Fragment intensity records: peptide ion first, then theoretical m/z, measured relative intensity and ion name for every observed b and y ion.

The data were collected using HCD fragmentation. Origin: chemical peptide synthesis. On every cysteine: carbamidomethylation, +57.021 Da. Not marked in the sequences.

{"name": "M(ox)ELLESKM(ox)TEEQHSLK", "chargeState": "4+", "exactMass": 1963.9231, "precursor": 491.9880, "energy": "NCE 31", "MZ": [147.11, 260.20, 277.09, 306.68, 347.23, 371.20, 390.17, 445.22, 484.29, 486.24, 488.23, 503.25, 525.93, 559.76, 563.62, 623.81, 667.32, 731.85, 741.39, 788.39, 870.43, 971.48], "I": [79, 11, 42, 11, 58, 11, 63, 100, 58, 58, 47, 11, 53, 42, 16, 16, 79, 68, 47, 58, 32, 11], "annotation": ["y1", "y2", "b2", "y5^2", "y3", "y6^2", "b3", "y11^3", "y4", "y8^2", "y12^3", "b4", "y13^3", "y9^2", "y14^3", "y10^2", "y11^2", "y12^2", "y6", "y13^2", "y7", "y8"]}

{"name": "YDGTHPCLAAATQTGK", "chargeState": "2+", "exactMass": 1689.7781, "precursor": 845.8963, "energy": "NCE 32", "MZ": [147.11, 204.13, 279.10, 305.18, 433.24, 508.22, 534.29, 559.29, 574.23, 605.33, 627.82, 629.78, 671.28, 676.36, 706.85, 747.40, 764.36, 860.48, 944.39, 1015.43, 1020.51, 1086.47, 1117.57, 1157.50, 1254.63, 1258.55, 1386.61, 1487.66], "I": [12, 27, 5, 42, 10, 6, 16, 7, 43, 13, 13, 4, 6, 11, 28, 10, 7, 4, 7, 11, 8, 17, 100, 21, 5, 8, 8, 4], "annotation": ["y1", "y2", "b2", "y3", "y4", "b9^2", "y5", "y11^2", "b5", "y6", "y12^2", "b12^2", "b6", "y7", "y14^2", "y8", "y15^2", "y9", "b8", "b9", "y10", "b10", "y11", "b11", "y12", "b12", "b13", "b14"]}

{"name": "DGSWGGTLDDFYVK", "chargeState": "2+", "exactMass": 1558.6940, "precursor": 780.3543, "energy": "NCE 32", "MZ": [147.11, 173.06, 246.18, 260.09, 409.24, 446.17, 503.19, 556.31, 671.34, 786.37, 899.45, 1000.50, 1057.52, 1114.54, 1300.62], "I": [21, 10, 16, 16, 17, 2, 3, 21, 15, 19, 19, 15, 35, 100, 9], "annotation": ["y1", "b2", "y2", "b3", "y3", "b4", "b5", "y4", "y5", "y6", "y7", "y8", "y9", "y10", "y11"]}

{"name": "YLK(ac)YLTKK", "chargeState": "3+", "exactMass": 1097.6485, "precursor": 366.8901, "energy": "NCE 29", "MZ": [147.11, 188.63, 245.17, 275.21, 277.15, 326.71, 376.26, 411.76, 447.26, 468.30, 489.34, 610.32, 652.40, 822.51], "I": [52, 3, 3, 36, 24, 4, 76, 97, 99, 55, 57, 4, 100, 39], "annotation": ["y1", "y3^2", "y4^2", "y2", "b2", "y5^2", "y3", "y6^2", "b3", "y7^2", "y4", "b4", "y5", "y6"]}

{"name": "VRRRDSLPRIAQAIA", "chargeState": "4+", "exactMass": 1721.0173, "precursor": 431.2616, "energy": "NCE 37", "MZ": [203.14, 228.47, 256.18, 284.69, 342.21, 379.56, 412.28, 417.26, 440.94, 442.26, 483.62, 507.30, 625.38, 660.90, 724.93, 760.45], "I": [4, 2, 3, 31, 7, 13, 4, 6, 32, 2, 100, 23, 2, 9, 20, 4], "annotation": ["y2", "b5^3", "b2", "b4^2", "b5^2", "b9^3", "b3", "b10^3", "b11^3", "b7^2", "b12^3", "b13^3", "b10^2", "b11^2", "b12^2", "b13^2"]}